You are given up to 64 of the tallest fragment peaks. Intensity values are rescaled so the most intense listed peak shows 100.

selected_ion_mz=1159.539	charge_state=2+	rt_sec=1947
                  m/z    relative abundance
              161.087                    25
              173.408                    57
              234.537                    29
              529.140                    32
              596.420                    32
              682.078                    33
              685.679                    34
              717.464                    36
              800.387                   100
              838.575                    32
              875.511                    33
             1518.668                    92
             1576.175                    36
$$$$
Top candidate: RMPGAADEAYVEIDPDNGEIR (prob. 0.60)
Ions assigned:
y7 800.39
b14 1518.67

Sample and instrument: Biological source: Ferrimicrobium acidiphilum DSM 19497. Sample details: strain: DSM 19497; material: cells. Digest: trypsin. Fragmentation by HCD; spectra measured on Orbitrap Fusion.